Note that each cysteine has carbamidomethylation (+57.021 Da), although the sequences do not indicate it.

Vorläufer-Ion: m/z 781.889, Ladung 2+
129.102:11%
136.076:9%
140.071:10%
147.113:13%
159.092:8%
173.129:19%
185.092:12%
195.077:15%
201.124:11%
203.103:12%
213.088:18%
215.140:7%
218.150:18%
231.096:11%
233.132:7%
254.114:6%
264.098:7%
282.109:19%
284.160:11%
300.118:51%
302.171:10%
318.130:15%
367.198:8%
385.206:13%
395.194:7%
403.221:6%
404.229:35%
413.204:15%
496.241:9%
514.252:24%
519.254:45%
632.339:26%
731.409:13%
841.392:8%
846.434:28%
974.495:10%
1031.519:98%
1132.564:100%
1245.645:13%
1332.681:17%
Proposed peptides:
  ETSLTGQDVIDWAK | 99%
Calculated mass: 1561.7624 Da
Cleavages seen: 12 of 13
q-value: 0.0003
Source protein: Rhodanese domain-containing protein (SMACR_02292, A0A8S8ZIZ9)
Location: 516-529
Organism: Sordaria macrospora
Precursor neutral mass: 1561.763 Da
Peak assignments:
y1	147.113
y2	218.150
y3	404.229
y4	519.254
y5	632.339
y6	731.409
y7	846.434
y8	974.495
y9	1031.519
y10	1132.564
y11	1245.645
y12	1332.681
b2	231.096
b3	318.130
y1-H2O	129.102
y2-NH3	201.124
b2-H2O	213.088
b3-H2O	300.118
b4-H2O	413.204
b5-H2O	514.252
a2	203.103
internal LT	215.140
internal TSL-H2O	284.160
internal TSL	302.171
internal TSLT	403.221
Imm-W	159.092

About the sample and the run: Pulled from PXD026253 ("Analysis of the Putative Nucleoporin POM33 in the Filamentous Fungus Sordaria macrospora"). The sample analysed here came from Sordaria macrospora. Sample details: material: mycelium; medium: biomalt maize medium (BMM), liquid; time: 3 days growth; extract: anti-TagRFP-T pulldown, in-gel tryptic digest. The peptides result from digestion with trypsin. Spectra from Q Exactive HF. Peaks come from MaxQuant's processed lists, in which most multiply charged fragments are given as 1+.